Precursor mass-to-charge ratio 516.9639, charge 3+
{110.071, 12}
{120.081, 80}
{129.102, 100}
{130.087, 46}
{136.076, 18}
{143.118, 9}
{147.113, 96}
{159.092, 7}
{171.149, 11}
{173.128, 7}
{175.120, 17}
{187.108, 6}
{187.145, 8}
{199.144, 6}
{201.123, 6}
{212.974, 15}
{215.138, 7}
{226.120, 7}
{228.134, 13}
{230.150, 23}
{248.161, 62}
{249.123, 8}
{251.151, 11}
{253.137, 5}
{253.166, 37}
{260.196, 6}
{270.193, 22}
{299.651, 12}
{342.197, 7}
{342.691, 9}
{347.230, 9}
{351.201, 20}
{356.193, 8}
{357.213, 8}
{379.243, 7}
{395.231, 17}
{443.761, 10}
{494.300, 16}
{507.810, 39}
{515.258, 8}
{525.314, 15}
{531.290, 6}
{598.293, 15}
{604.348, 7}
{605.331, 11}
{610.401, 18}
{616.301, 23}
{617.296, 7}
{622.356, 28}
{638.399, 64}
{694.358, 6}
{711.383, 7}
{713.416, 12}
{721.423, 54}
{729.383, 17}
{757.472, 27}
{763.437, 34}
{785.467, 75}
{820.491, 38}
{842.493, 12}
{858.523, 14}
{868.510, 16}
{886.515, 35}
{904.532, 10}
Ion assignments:
- 147.113: y1
- 347.230: y3
- 494.300: y4
- 622.356: y5
- 721.423: y6
- 820.491: y7
- 515.258: b5
- 616.301: b6
- 729.383: b7
- 129.102: y1-H2O
- 130.087: y1-NH3
- 604.348: y5-H2O
- 605.331: y5-NH3
- 249.123: b5-H2O 2+
- 598.293: b6-H2O
- 299.651: b6-H2O 2+
- 711.383: b7-H2O
- 356.193: b7-H2O 2+
- 120.081: immonium F
Putative IDs:
- SNKGQTLVVQFTVK (95%)
Mods: none
Elemental formula: C69H117N19O21
Explained intensity: 43%
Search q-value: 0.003
Observed mass: 1547.870 Da
Order not shown by the fragments: S1-Q5, T12-V13

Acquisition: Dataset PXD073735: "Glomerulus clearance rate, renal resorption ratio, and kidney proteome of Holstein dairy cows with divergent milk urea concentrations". Species of origin: Bos taurus. Conditions of this sample: strain: German Holstein; material: kidney cortex and medulla; medium: total mixed ration, 15% crude protein. Enzymatic digestion was performed using trypsin. Tandem mass spectra were obtained on Q Exactive HF.